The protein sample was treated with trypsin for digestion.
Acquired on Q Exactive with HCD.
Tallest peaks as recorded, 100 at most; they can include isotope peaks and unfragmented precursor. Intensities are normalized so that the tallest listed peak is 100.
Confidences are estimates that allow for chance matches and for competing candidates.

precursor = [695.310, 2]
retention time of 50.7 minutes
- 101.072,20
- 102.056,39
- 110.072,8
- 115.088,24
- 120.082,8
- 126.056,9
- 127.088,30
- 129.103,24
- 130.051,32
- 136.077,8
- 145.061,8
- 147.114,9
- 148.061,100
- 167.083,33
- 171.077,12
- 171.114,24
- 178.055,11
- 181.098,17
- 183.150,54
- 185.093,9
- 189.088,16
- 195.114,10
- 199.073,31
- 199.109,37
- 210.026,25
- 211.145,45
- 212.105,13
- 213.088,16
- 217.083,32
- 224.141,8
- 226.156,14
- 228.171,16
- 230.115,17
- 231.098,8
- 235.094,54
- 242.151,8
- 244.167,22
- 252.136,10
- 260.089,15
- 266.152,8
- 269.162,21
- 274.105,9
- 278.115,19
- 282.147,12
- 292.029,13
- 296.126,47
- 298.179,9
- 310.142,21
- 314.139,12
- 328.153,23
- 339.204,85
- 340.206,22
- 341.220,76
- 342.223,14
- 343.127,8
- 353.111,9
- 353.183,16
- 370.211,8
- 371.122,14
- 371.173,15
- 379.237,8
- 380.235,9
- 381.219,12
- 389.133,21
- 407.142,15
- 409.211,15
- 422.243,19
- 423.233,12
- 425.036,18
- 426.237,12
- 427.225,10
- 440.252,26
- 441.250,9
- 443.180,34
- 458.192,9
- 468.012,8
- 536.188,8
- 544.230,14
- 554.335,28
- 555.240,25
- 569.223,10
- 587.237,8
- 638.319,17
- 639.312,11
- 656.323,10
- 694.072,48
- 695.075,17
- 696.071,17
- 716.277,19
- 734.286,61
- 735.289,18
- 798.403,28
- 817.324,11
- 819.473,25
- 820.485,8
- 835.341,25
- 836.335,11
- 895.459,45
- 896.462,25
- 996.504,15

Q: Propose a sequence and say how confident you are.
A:
- ESPLQTPTEDGSE | confident

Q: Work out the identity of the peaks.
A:
- 148.061: y(1)+
- 339.204: PLQ internal
- 734.286: y(7)+
- 235.094: y(2)+
- 296.126: b(3)-H2O+
- 102.056: a(1)+
- 443.180: PTED internal
- 217.083: b(2)+
- 130.051: y(1)-H2O+
- 199.073: b(2)-H2O+
- 440.252: PLQT internal
- 835.341: y(8)+
- 328.153: PTE internal
- 340.206: PLQ internal isotope
- 310.142: PTE-H2O internal
- 389.133: y(4)-H2O+
- 101.072: immonium Q
- 716.277: y(7)-H2O+
- 735.289: y(7)+ isotope
- 638.319: b(6)-H2O+
- 189.088: a(2)+
- 407.142: y(4)+
- 409.211: b(4)-H2O+
- 260.089: DGS internal
- 314.139: b(3)+
- 426.237: SPLQ internal
- 817.324: y(8)-H2O+
- 639.312: b(6)-NH3+
- 656.323: b(6)+
- 427.225: b(4)+
- 298.179: SPL internal
- 274.105: y(3)-H2O+
- 587.237: PTEDGS internal
- 536.188: y(5)+